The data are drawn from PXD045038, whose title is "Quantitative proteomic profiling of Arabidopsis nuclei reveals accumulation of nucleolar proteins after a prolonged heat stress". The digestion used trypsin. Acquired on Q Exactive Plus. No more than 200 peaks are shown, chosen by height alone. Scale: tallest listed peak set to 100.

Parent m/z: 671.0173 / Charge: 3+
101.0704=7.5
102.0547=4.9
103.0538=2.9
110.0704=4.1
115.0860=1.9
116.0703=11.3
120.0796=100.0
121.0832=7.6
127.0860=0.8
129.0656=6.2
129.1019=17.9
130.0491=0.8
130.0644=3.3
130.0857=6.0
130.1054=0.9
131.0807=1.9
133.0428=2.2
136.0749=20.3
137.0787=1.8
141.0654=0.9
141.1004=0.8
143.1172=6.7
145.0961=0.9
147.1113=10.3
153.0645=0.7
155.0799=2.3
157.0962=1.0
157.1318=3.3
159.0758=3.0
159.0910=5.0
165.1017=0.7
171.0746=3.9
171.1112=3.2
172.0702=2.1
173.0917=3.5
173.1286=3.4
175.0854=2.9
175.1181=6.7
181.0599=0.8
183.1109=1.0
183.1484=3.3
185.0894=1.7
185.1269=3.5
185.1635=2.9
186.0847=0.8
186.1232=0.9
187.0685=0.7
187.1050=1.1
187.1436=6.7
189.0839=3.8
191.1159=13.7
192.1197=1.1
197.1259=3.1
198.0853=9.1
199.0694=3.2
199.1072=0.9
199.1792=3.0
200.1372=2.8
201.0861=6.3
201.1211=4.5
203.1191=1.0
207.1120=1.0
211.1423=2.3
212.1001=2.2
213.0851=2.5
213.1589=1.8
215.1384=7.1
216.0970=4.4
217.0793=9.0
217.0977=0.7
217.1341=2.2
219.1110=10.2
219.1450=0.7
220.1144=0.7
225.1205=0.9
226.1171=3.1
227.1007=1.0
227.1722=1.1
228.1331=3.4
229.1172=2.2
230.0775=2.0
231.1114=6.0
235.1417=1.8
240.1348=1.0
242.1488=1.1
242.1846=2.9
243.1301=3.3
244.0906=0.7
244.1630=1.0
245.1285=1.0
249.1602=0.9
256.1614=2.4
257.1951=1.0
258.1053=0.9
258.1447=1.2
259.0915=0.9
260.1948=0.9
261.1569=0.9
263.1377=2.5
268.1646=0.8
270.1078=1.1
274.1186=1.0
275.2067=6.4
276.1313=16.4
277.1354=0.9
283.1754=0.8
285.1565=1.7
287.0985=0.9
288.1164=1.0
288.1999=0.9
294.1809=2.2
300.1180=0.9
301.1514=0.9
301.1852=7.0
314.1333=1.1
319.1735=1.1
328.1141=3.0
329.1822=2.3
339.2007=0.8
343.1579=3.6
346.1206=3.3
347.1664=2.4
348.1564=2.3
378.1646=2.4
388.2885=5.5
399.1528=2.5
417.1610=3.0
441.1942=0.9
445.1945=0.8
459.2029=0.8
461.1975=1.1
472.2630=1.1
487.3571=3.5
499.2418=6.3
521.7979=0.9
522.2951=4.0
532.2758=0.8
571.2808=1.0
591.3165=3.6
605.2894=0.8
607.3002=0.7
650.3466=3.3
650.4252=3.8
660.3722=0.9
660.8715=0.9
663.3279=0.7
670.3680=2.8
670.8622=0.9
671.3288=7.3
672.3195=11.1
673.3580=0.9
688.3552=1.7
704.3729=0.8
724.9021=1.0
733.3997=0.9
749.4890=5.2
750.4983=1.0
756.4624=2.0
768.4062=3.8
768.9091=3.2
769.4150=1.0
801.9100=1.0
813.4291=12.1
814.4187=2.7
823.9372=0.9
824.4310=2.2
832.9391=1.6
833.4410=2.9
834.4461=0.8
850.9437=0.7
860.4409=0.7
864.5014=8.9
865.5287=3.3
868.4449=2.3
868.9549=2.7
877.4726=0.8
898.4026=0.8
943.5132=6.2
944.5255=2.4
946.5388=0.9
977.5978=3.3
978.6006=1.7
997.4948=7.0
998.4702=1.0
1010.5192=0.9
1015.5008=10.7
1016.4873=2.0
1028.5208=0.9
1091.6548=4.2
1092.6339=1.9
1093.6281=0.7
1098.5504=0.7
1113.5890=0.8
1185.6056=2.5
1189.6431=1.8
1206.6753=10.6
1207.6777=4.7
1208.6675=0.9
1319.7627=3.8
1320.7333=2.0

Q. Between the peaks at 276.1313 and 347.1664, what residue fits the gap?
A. The gap equals 71.0351 and corresponds to alanine (A), which has a residue mass of 71.0371.

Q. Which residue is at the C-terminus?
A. Lysine (K).

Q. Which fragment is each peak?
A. y1 +K (147.11) | y2 +K (275.21) | y3 +L (388.29) | y4 +V (487.36) | y5 +Y (650.43) | y6 +V (749.49) | y7 +D (864.50) | y8 +L (977.60) | y9 +N (1091.65) | y10 +D (1206.68) | y11 +I (1319.76) | y11++ (660.37) | y12++ +E (724.90) | y13++ +S (768.41) | y14++ +E (832.94) | y15++ +A (868.44) | b2 +GA (129.07) | b3 +F (276.13) | b4 +A (347.17) | y1-H2O (129.10) | y1-NH3 (130.09) | y2-H2O (257.20) | y10-NH3 (1189.64) | y14-H2O++ (823.94) | y14-NH3++ (824.43) | a2 (101.07) | a4 (319.17) | AES-H2O internal (270.11) | AES internal (288.12) | ESE-H2O internal (328.11) | IDN internal (343.16) | ESE internal (346.12) | FAE internal (348.16) | DVY internal (378.16) | AESE internal (417.16) | ESEI internal (459.20) | E immonium (102.05) | F immonium (120.08) | Y immonium (136.07) | F immonium 13C (121.08) | Y immonium 13C (137.08) | b3 13C (277.14) | y11++ 13C (660.87) | y6 13C (750.50) | y13++ 13C (768.91) | y13++ 13C2 (769.42) | y14++ 13C (833.44) | y8 13C (978.60) | y10 13C (1207.68)

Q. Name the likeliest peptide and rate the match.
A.
1. GAFAESEIDNLDVYVLKK | 99%